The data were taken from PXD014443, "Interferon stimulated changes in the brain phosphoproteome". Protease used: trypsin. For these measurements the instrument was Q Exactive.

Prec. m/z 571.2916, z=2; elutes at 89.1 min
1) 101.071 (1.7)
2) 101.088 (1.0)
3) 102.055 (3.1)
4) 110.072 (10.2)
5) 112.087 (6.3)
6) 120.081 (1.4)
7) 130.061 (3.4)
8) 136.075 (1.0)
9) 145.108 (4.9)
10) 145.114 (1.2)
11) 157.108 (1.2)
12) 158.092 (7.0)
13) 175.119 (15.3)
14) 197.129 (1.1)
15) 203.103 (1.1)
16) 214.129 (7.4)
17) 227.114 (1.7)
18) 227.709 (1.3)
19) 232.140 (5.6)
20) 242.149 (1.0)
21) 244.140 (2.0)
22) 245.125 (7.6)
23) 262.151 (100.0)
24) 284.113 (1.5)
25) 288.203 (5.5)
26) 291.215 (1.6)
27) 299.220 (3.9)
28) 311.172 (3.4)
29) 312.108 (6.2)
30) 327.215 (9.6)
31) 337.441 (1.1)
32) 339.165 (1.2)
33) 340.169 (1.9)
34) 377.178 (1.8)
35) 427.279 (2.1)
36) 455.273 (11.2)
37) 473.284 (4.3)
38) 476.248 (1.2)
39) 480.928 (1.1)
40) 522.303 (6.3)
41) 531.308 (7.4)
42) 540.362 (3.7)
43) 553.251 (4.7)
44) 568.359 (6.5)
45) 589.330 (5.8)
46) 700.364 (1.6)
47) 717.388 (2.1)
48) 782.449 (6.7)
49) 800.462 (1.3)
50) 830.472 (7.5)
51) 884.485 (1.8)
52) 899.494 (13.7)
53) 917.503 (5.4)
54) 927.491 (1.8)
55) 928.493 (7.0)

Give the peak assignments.
175.119 y1, 262.151 y2, 377.178 y3, 476.248 y4, 589.330 y5, 717.388 y6, 830.472 y7, 312.108 b1, 553.251 b3, 157.108 y1-H2O, 158.092 y1-NH3, 244.140 y2-H2O, 245.125 y2-NH3, 700.364 y6-NH3, 327.215 b2-H3PO4, 455.273 b3-H3PO4, 568.359 b4-H3PO4, 782.449 b6-H3PO4, 284.113 a1, 522.303 parent-H3PO4 2+, 242.149 internal LQ, 101.071 Q immonium, 112.087 R-NH3 immonium, 145.108 tag ion

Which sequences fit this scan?
1. (+144.10)-S(+79.97)LQLVDSR | 99%

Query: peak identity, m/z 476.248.
The peak at m/z 476.248 is the ion y4, which here means the last 4 residues (VDSR), charge 1+.

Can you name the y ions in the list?
y1, y2, y3, y4, y5, y6 and y7.

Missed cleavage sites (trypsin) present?
The peptide contains none.